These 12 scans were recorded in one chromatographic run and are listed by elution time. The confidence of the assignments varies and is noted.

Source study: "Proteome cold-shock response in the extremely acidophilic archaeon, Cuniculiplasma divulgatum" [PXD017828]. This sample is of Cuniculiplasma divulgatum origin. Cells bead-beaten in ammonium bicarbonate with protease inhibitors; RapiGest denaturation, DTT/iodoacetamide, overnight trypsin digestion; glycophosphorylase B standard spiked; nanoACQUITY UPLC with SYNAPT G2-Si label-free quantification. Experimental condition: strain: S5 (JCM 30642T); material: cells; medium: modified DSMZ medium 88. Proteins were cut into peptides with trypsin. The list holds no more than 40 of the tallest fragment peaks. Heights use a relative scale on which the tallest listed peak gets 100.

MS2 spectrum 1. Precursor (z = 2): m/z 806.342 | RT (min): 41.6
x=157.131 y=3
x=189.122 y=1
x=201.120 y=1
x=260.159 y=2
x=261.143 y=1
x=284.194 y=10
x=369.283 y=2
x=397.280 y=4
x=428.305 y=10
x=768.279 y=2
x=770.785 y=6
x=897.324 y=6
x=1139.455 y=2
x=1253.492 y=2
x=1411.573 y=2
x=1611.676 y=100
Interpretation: SLGTNEIEC[Carbamidomethyl]EC[Carbamidomethyl]GSR (0.90)
Fragment matches:
x=157.131 y=3 [n/a]
x=189.122 y=1 [n/a]
x=201.120 y=1 [b2]
x=260.159 y=2 [n/a]
x=261.143 y=1 [n/a]
x=284.194 y=10 [n/a]
x=369.283 y=2 [n/a]
x=397.280 y=4 [n/a]
x=428.305 y=10 [n/a]
x=768.279 y=2 [y6]
x=770.785 y=6 [n/a]
x=897.324 y=6 [y7]
x=1139.455 y=2 [y9]
x=1253.492 y=2 [y10]
x=1411.573 y=2 [y12]
x=1611.676 y=100 [parent]

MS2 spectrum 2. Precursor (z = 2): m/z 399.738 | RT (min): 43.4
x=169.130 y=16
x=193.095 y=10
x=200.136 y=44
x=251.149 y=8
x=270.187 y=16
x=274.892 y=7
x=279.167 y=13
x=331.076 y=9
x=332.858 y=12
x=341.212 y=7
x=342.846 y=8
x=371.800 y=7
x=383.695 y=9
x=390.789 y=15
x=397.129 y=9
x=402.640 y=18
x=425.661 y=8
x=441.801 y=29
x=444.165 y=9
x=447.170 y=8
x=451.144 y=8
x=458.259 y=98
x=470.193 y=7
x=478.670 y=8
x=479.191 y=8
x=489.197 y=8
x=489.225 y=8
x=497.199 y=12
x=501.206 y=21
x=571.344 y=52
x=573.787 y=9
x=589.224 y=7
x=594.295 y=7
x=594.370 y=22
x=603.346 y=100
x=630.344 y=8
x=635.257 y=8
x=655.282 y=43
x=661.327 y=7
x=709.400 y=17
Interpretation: NLIPVDK (0.80); or another sequence or form (0.20)
Fragment matches:
x=169.130 y=16 [n/a]
x=193.095 y=10 [n/a]
x=200.136 y=44 [a2]
x=251.149 y=8 [n/a]
x=270.187 y=16 [n/a]
x=274.892 y=7 [n/a]
x=279.167 y=13 [n/a]
x=331.076 y=9 [n/a]
x=332.858 y=12 [n/a]
x=341.212 y=7 [b3]
x=342.846 y=8 [n/a]
x=371.800 y=7 [n/a]
x=383.695 y=9 [n/a]
x=390.789 y=15 [n/a]
x=397.129 y=9 [n/a]
x=402.640 y=18 [n/a]
x=425.661 y=8 [n/a]
x=441.801 y=29 [n/a]
x=444.165 y=9 [n/a]
x=447.170 y=8 [n/a]
x=451.144 y=8 [n/a]
x=458.259 y=98 [y4]
x=470.193 y=7 [n/a]
x=478.670 y=8 [n/a]
x=479.191 y=8 [n/a]
x=489.197 y=8 [n/a]
x=489.225 y=8 [n/a]
x=497.199 y=12 [n/a]
x=501.206 y=21 [n/a]
x=571.344 y=52 [y5]
x=573.787 y=9 [n/a]
x=589.224 y=7 [n/a]
x=594.295 y=7 [n/a]
x=594.370 y=22 [n/a]
x=603.346 y=100 [n/a]
x=630.344 y=8 [n/a]
x=635.257 y=8 [n/a]
x=655.282 y=43 [n/a]
x=661.327 y=7 [n/a]
x=709.400 y=17 [n/a]

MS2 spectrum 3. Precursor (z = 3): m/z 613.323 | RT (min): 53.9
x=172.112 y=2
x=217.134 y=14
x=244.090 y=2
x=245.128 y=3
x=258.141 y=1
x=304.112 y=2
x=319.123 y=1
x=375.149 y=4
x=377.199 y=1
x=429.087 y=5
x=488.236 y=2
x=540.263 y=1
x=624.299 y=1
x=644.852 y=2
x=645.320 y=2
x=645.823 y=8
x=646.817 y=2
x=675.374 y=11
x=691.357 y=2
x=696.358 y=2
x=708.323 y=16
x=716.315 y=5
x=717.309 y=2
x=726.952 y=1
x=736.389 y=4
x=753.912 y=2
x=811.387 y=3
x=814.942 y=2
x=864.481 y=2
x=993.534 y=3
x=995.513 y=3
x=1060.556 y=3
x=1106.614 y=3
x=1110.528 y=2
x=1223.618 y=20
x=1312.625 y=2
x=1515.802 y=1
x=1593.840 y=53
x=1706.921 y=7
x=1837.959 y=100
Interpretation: MISTDALIEKPVYTEK (0.99)
Fragment matches:
x=172.112 y=2 [n/a]
x=217.134 y=14 [a2]
x=244.090 y=2 [n/a]
x=245.128 y=3 [b2]
x=258.141 y=1 [y2-18]
x=304.112 y=2 [STD internal]
x=319.123 y=1 [n/a]
x=375.149 y=4 [STDA internal]
x=377.199 y=1 [y3]
x=429.087 y=5 [n/a]
x=488.236 y=2 [n/a]
x=540.263 y=1 [y4]
x=624.299 y=1 [n/a]
x=644.852 y=2 [n/a]
x=645.320 y=2 [n/a]
x=645.823 y=8 [n/a]
x=646.817 y=2 [n/a]
x=675.374 y=11 [n/a]
x=691.357 y=2 [n/a]
x=696.358 y=2 [n/a]
x=708.323 y=16 [n/a]
x=716.315 y=5 [n/a]
x=717.309 y=2 [n/a]
x=726.952 y=1 [n/a]
x=736.389 y=4 [y6]
x=753.912 y=2 [y13(2+)]
x=811.387 y=3 [n/a]
x=814.942 y=2 [n/a]
x=864.481 y=2 [y7]
x=993.534 y=3 [y8]
x=995.513 y=3 [n/a]
x=1060.556 y=3 [n/a]
x=1106.614 y=3 [y9]
x=1110.528 y=2 [n/a]
x=1223.618 y=20 [n/a]
x=1312.625 y=2 [n/a]
x=1515.802 y=1 [n/a]
x=1593.840 y=53 [y14]
x=1706.921 y=7 [y15]
x=1837.959 y=100 [parent]

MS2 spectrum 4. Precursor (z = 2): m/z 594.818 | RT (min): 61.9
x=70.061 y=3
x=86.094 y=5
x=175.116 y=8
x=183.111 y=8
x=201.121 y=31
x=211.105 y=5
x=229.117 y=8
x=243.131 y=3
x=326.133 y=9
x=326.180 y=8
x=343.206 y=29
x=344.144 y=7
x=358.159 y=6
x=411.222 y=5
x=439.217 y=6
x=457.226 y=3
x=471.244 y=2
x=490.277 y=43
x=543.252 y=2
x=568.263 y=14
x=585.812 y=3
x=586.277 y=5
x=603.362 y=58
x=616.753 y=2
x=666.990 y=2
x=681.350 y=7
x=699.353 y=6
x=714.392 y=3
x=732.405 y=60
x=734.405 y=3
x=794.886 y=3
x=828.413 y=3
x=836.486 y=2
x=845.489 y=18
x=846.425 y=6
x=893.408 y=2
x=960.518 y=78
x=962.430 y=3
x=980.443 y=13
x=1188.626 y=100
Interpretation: EVDLELFPAR (0.99)
Fragment matches:
x=70.061 y=3 [n/a]
x=86.094 y=5 [L/I immonium]
x=175.116 y=8 [y1]
x=183.111 y=8 [n/a]
x=201.121 y=31 [a2]
x=211.105 y=5 [b2-18]
x=229.117 y=8 [b2]
x=243.131 y=3 [n/a]
x=326.133 y=9 [b3-18]
x=326.180 y=8 [y3-17]
x=343.206 y=29 [y3]
x=344.144 y=7 [b3]
x=358.159 y=6 [DLE internal]
x=411.222 y=5 [n/a]
x=439.217 y=6 [b4-18]
x=457.226 y=3 [b4]
x=471.244 y=2 [DLEL internal]
x=490.277 y=43 [y4]
x=543.252 y=2 [n/a]
x=568.263 y=14 [b5-18]
x=585.812 y=3 [parent-18(2+)]
x=586.277 y=5 [b5]
x=603.362 y=58 [y5]
x=616.753 y=2 [n/a]
x=666.990 y=2 [n/a]
x=681.350 y=7 [b6-18]
x=699.353 y=6 [b6]
x=714.392 y=3 [y6-18]
x=732.405 y=60 [y6]
x=734.405 y=3 [n/a]
x=794.886 y=3 [n/a]
x=828.413 y=3 [b7-18]
x=836.486 y=2 [n/a]
x=845.489 y=18 [y7]
x=846.425 y=6 [b7]
x=893.408 y=2 [n/a]
x=960.518 y=78 [y8]
x=962.430 y=3 [n/a]
x=980.443 y=13 [n/a]
x=1188.626 y=100 [parent]

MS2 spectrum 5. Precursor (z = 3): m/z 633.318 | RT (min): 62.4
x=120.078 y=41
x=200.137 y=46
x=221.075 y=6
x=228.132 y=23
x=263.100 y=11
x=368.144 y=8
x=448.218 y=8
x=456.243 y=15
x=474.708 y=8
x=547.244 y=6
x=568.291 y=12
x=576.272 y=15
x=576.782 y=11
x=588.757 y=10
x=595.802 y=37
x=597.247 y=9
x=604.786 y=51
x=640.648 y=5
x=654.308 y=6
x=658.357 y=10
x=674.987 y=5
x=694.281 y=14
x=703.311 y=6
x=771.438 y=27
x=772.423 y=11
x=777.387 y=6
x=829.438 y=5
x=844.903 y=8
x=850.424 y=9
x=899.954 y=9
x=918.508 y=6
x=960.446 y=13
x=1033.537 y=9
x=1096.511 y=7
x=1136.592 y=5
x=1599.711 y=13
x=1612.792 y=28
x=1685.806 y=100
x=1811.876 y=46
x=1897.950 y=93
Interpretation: VIGGNFTIDEFDDISKK (0.60); or another sequence or form (0.40)
Fragment matches:
x=120.078 y=41 [F immonium]
x=200.137 y=46 [n/a]
x=221.075 y=6 [n/a]
x=228.132 y=23 [IGG internal]
x=263.100 y=11 [n/a]
x=368.144 y=8 [n/a]
x=448.218 y=8 [n/a]
x=456.243 y=15 [n/a]
x=474.708 y=8 [n/a]
x=547.244 y=6 [n/a]
x=568.291 y=12 [n/a]
x=576.272 y=15 [n/a]
x=576.782 y=11 [n/a]
x=588.757 y=10 [n/a]
x=595.802 y=37 [n/a]
x=597.247 y=9 [n/a]
x=604.786 y=51 [n/a]
x=640.648 y=5 [n/a]
x=654.308 y=6 [n/a]
x=658.357 y=10 [n/a]
x=674.987 y=5 [n/a]
x=694.281 y=14 [n/a]
x=703.311 y=6 [n/a]
x=771.438 y=27 [n/a]
x=772.423 y=11 [n/a]
x=777.387 y=6 [y13-18(2+)]
x=829.438 y=5 [n/a]
x=844.903 y=8 [n/a]
x=850.424 y=9 [n/a]
x=899.954 y=9 [y16(2+)]
x=918.508 y=6 [n/a]
x=960.446 y=13 [n/a]
x=1033.537 y=9 [n/a]
x=1096.511 y=7 [y9]
x=1136.592 y=5 [n/a]
x=1599.711 y=13 [n/a]
x=1612.792 y=28 [n/a]
x=1685.806 y=100 [y15]
x=1811.876 y=46 [n/a]
x=1897.950 y=93 [parent]

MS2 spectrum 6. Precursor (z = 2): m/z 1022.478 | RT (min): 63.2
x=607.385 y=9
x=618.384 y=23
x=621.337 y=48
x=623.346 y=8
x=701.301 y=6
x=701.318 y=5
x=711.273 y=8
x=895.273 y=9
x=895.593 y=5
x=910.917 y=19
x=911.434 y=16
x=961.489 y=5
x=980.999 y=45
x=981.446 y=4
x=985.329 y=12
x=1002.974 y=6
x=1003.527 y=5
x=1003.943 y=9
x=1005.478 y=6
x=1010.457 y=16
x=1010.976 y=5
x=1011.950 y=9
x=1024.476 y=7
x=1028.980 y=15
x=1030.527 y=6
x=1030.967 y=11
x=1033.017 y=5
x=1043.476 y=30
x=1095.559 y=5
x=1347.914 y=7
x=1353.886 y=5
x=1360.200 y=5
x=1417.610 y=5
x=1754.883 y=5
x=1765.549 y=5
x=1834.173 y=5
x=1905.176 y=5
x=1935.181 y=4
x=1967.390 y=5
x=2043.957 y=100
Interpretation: EALDYIESLGSNQDFSQK (0.60); or another sequence or form (0.40)
Fragment matches:
x=607.385 y=9 [n/a]
x=618.384 y=23 [n/a]
x=621.337 y=48 [n/a]
x=623.346 y=8 [n/a]
x=701.301 y=6 [n/a]
x=701.318 y=5 [n/a]
x=711.273 y=8 [n/a]
x=895.273 y=9 [n/a]
x=895.593 y=5 [n/a]
x=910.917 y=19 [n/a]
x=911.434 y=16 [n/a]
x=961.489 y=5 [n/a]
x=980.999 y=45 [n/a]
x=981.446 y=4 [n/a]
x=985.329 y=12 [n/a]
x=1002.974 y=6 [n/a]
x=1003.527 y=5 [n/a]
x=1003.943 y=9 [n/a]
x=1005.478 y=6 [n/a]
x=1010.457 y=16 [y9]
x=1010.976 y=5 [n/a]
x=1011.950 y=9 [n/a]
x=1024.476 y=7 [n/a]
x=1028.980 y=15 [n/a]
x=1030.527 y=6 [n/a]
x=1030.967 y=11 [n/a]
x=1033.017 y=5 [n/a]
x=1043.476 y=30 [n/a]
x=1095.559 y=5 [n/a]
x=1347.914 y=7 [n/a]
x=1353.886 y=5 [n/a]
x=1360.200 y=5 [n/a]
x=1417.610 y=5 [n/a]
x=1754.883 y=5 [n/a]
x=1765.549 y=5 [n/a]
x=1834.173 y=5 [n/a]
x=1905.176 y=5 [n/a]
x=1935.181 y=4 [n/a]
x=1967.390 y=5 [n/a]
x=2043.957 y=100 [parent]

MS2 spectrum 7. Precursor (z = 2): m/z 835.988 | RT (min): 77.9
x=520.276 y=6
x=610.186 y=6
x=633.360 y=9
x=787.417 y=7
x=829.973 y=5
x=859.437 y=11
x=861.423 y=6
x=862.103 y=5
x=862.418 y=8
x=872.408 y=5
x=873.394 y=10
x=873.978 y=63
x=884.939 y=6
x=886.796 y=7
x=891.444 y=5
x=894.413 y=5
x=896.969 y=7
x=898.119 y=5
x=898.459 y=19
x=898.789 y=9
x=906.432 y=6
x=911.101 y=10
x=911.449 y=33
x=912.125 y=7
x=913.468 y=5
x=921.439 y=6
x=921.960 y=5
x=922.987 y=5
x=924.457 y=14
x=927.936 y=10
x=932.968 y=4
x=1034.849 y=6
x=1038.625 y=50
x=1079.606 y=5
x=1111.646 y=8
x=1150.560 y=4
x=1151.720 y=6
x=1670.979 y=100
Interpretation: TAAYLIPLIQLTEPK (0.60); or another sequence or form (0.40)
Fragment matches:
x=520.276 y=6 [b5]
x=610.186 y=6 [n/a]
x=633.360 y=9 [b6]
x=787.417 y=7 [n/a]
x=829.973 y=5 [n/a]
x=859.437 y=11 [n/a]
x=861.423 y=6 [n/a]
x=862.103 y=5 [n/a]
x=862.418 y=8 [n/a]
x=872.408 y=5 [n/a]
x=873.394 y=10 [n/a]
x=873.978 y=63 [n/a]
x=884.939 y=6 [n/a]
x=886.796 y=7 [n/a]
x=891.444 y=5 [n/a]
x=894.413 y=5 [n/a]
x=896.969 y=7 [n/a]
x=898.119 y=5 [n/a]
x=898.459 y=19 [n/a]
x=898.789 y=9 [n/a]
x=906.432 y=6 [n/a]
x=911.101 y=10 [n/a]
x=911.449 y=33 [n/a]
x=912.125 y=7 [n/a]
x=913.468 y=5 [n/a]
x=921.439 y=6 [n/a]
x=921.960 y=5 [n/a]
x=922.987 y=5 [n/a]
x=924.457 y=14 [n/a]
x=927.936 y=10 [n/a]
x=932.968 y=4 [n/a]
x=1034.849 y=6 [n/a]
x=1038.625 y=50 [y9]
x=1079.606 y=5 [n/a]
x=1111.646 y=8 [n/a]
x=1150.560 y=4 [n/a]
x=1151.720 y=6 [y10]
x=1670.979 y=100 [parent]

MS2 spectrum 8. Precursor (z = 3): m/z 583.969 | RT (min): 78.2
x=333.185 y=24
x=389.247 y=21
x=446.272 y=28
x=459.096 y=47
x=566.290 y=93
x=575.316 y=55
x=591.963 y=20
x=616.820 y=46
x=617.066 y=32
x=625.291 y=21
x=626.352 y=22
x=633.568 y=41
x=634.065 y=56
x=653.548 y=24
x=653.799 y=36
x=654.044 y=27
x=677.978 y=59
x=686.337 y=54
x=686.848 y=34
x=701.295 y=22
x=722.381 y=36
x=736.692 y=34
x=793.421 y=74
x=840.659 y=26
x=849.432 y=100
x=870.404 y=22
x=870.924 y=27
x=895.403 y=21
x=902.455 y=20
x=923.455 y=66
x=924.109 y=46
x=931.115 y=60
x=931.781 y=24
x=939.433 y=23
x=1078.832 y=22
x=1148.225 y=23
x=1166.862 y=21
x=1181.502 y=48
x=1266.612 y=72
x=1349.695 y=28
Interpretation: ADTLGSLEAVAFELGTR (0.90)
Fragment matches:
x=333.185 y=24 [y3]
x=389.247 y=21 [n/a]
x=446.272 y=28 [y4]
x=459.096 y=47 [n/a]
x=566.290 y=93 [n/a]
x=575.316 y=55 [y5]
x=591.963 y=20 [n/a]
x=616.820 y=46 [n/a]
x=617.066 y=32 [n/a]
x=625.291 y=21 [n/a]
x=626.352 y=22 [n/a]
x=633.568 y=41 [n/a]
x=634.065 y=56 [n/a]
x=653.548 y=24 [n/a]
x=653.799 y=36 [n/a]
x=654.044 y=27 [n/a]
x=677.978 y=59 [n/a]
x=686.337 y=54 [n/a]
x=686.848 y=34 [n/a]
x=701.295 y=22 [n/a]
x=722.381 y=36 [y6]
x=736.692 y=34 [n/a]
x=793.421 y=74 [y7]
x=840.659 y=26 [n/a]
x=849.432 y=100 [n/a]
x=870.404 y=22 [n/a]
x=870.924 y=27 [n/a]
x=895.403 y=21 [n/a]
x=902.455 y=20 [n/a]
x=923.455 y=66 [n/a]
x=924.109 y=46 [n/a]
x=931.115 y=60 [n/a]
x=931.781 y=24 [n/a]
x=939.433 y=23 [n/a]
x=1078.832 y=22 [n/a]
x=1148.225 y=23 [n/a]
x=1166.862 y=21 [n/a]
x=1181.502 y=48 [n/a]
x=1266.612 y=72 [n/a]
x=1349.695 y=28 [y13]

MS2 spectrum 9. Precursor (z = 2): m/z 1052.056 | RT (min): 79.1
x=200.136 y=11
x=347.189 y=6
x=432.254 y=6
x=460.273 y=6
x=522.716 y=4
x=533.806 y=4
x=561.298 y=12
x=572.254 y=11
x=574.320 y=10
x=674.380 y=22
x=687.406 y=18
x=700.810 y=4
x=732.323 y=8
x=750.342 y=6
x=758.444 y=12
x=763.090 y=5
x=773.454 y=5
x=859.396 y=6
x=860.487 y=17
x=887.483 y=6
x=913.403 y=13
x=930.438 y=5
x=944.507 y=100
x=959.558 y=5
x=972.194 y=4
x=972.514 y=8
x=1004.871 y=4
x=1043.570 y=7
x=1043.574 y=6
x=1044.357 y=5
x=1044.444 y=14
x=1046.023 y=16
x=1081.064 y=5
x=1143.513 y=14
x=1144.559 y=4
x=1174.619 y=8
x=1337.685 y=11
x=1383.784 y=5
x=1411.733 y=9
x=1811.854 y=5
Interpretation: GYPAVINNSEVVSVIESVAR (0.90)
Fragment matches:
x=200.136 y=11 [n/a]
x=347.189 y=6 [n/a]
x=432.254 y=6 [y4]
x=460.273 y=6 [n/a]
x=522.716 y=4 [n/a]
x=533.806 y=4 [n/a]
x=561.298 y=12 [y5]
x=572.254 y=11 [n/a]
x=574.320 y=10 [n/a]
x=674.380 y=22 [y6]
x=687.406 y=18 [n/a]
x=700.810 y=4 [n/a]
x=732.323 y=8 [n/a]
x=750.342 y=6 [n/a]
x=758.444 y=12 [n/a]
x=763.090 y=5 [n/a]
x=773.454 y=5 [y7]
x=859.396 y=6 [n/a]
x=860.487 y=17 [y8]
x=887.483 y=6 [n/a]
x=913.403 y=13 [n/a]
x=930.438 y=5 [n/a]
x=944.507 y=100 [n/a]
x=959.558 y=5 [y9]
x=972.194 y=4 [n/a]
x=972.514 y=8 [n/a]
x=1004.871 y=4 [n/a]
x=1043.570 y=7 [n/a]
x=1043.574 y=6 [n/a]
x=1044.357 y=5 [n/a]
x=1044.444 y=14 [n/a]
x=1046.023 y=16 [n/a]
x=1081.064 y=5 [n/a]
x=1143.513 y=14 [n/a]
x=1144.559 y=4 [b11]
x=1174.619 y=8 [n/a]
x=1337.685 y=11 [n/a]
x=1383.784 y=5 [n/a]
x=1411.733 y=9 [b14-18]
x=1811.854 y=5 [n/a]

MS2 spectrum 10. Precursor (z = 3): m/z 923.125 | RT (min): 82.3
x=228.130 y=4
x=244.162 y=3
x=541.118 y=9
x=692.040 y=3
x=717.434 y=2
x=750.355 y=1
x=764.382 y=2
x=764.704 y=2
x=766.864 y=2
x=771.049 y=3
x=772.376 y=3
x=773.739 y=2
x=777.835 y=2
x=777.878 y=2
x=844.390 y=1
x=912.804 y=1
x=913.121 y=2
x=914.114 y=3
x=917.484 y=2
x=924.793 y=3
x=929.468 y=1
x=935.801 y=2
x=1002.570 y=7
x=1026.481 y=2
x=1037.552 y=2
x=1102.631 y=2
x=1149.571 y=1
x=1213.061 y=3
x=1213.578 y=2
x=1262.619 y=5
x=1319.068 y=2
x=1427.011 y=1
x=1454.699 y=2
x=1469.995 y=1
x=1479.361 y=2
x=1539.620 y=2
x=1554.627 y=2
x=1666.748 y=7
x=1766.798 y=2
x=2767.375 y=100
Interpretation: DKEAPIFQEC[Carbamidomethyl]DYGIVGDLFQVVPK (0.90)
Fragment matches:
x=228.130 y=4 [n/a]
x=244.162 y=3 [y2]
x=541.118 y=9 [n/a]
x=692.040 y=3 [n/a]
x=717.434 y=2 [y6]
x=750.355 y=1 [n/a]
x=764.382 y=2 [n/a]
x=764.704 y=2 [n/a]
x=766.864 y=2 [n/a]
x=771.049 y=3 [n/a]
x=772.376 y=3 [n/a]
x=773.739 y=2 [n/a]
x=777.835 y=2 [n/a]
x=777.878 y=2 [n/a]
x=844.390 y=1 [n/a]
x=912.804 y=1 [n/a]
x=913.121 y=2 [n/a]
x=914.114 y=3 [n/a]
x=917.484 y=2 [n/a]
x=924.793 y=3 [n/a]
x=929.468 y=1 [b8]
x=935.801 y=2 [n/a]
x=1002.570 y=7 [y9]
x=1026.481 y=2 [n/a]
x=1037.552 y=2 [n/a]
x=1102.631 y=2 [n/a]
x=1149.571 y=1 [n/a]
x=1213.061 y=3 [b21(2+)]
x=1213.578 y=2 [n/a]
x=1262.619 y=5 [b22(2+)]
x=1319.068 y=2 [n/a]
x=1427.011 y=1 [n/a]
x=1454.699 y=2 [n/a]
x=1469.995 y=1 [n/a]
x=1479.361 y=2 [n/a]
x=1539.620 y=2 [n/a]
x=1554.627 y=2 [n/a]
x=1666.748 y=7 [b14]
x=1766.798 y=2 [n/a]
x=2767.375 y=100 [parent]

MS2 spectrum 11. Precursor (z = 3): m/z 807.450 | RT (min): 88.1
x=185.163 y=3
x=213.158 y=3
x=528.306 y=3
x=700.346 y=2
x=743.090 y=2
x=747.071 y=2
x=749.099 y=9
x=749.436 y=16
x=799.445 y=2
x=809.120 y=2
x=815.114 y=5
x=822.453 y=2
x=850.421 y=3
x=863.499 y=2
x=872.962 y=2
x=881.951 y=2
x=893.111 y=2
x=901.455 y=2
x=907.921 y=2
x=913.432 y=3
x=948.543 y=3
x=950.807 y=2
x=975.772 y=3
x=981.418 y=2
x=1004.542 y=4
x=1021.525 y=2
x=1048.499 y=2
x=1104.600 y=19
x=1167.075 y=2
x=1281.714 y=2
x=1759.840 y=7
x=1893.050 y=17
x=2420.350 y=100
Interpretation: IVSLDPAASATLYAIGAFKDVLGK (0.60); or another sequence or form (0.40)
Fragment matches:
x=185.163 y=3 [a2]
x=213.158 y=3 [b2]
x=528.306 y=3 [b5]
x=700.346 y=2 [n/a]
x=743.090 y=2 [n/a]
x=747.071 y=2 [n/a]
x=749.099 y=9 [n/a]
x=749.436 y=16 [n/a]
x=799.445 y=2 [n/a]
x=809.120 y=2 [n/a]
x=815.114 y=5 [n/a]
x=822.453 y=2 [n/a]
x=850.421 y=3 [n/a]
x=863.499 y=2 [n/a]
x=872.962 y=2 [n/a]
x=881.951 y=2 [n/a]
x=893.111 y=2 [n/a]
x=901.455 y=2 [n/a]
x=907.921 y=2 [n/a]
x=913.432 y=3 [n/a]
x=948.543 y=3 [n/a]
x=950.807 y=2 [n/a]
x=975.772 y=3 [n/a]
x=981.418 y=2 [n/a]
x=1004.542 y=4 [y20(2+)]
x=1021.525 y=2 [n/a]
x=1048.499 y=2 [n/a]
x=1104.600 y=19 [y22(2+)]
x=1167.075 y=2 [n/a]
x=1281.714 y=2 [y12]
x=1759.840 y=7 [n/a]
x=1893.050 y=17 [y19]
x=2420.350 y=100 [parent]

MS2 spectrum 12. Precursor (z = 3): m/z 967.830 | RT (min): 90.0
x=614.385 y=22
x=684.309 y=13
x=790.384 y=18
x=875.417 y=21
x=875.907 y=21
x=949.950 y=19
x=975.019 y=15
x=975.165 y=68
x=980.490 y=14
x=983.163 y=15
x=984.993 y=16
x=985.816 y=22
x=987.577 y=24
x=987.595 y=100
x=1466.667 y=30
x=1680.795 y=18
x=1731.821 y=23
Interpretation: TYYDDGDPIDVIVLTSFPLYPGTIVK (0.60); or another sequence or form (0.40)
Fragment matches:
x=614.385 y=22 [y6]
x=684.309 y=13 [n/a]
x=790.384 y=18 [n/a]
x=875.417 y=21 [n/a]
x=875.907 y=21 [n/a]
x=949.950 y=19 [n/a]
x=975.019 y=15 [n/a]
x=975.165 y=68 [n/a]
x=980.490 y=14 [n/a]
x=983.163 y=15 [n/a]
x=984.993 y=16 [n/a]
x=985.816 y=22 [n/a]
x=987.577 y=24 [n/a]
x=987.595 y=100 [y9]
x=1466.667 y=30 [b13]
x=1680.795 y=18 [b15]
x=1731.821 y=23 [n/a]